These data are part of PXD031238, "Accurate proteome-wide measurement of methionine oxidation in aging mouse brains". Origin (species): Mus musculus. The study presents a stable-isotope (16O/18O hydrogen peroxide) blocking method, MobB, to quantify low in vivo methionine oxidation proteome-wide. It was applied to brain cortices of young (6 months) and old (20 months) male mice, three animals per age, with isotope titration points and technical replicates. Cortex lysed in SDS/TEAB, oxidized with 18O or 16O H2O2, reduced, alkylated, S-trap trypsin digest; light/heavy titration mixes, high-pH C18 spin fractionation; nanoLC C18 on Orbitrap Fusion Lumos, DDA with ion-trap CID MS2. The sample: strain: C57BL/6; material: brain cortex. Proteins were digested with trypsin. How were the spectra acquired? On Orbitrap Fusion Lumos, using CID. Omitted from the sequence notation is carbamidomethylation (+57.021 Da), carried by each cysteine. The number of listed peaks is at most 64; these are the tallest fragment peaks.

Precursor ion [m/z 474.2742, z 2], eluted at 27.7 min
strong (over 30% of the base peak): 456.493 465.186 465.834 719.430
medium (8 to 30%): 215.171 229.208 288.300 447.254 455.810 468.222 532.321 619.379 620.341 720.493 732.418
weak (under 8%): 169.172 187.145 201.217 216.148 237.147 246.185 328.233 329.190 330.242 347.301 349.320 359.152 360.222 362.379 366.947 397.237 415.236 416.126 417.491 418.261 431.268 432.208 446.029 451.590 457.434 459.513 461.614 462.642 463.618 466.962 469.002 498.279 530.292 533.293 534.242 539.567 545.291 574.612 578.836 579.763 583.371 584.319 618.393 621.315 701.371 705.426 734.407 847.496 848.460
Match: VETTVASLK (confidence 90%)
Mods: none; Formula: C41H74N10O15; Bonds covered: 4 of 8; Protein match: Tumor protein D53 (Tpd52l1, O54818); Stretches of unproven order: T4-V5, A6-K9
Fragment annotation: y4 (418.261), y6 (618.393), y7 (719.430), y7++ (360.222), y8 (848.460), b5 (530.292)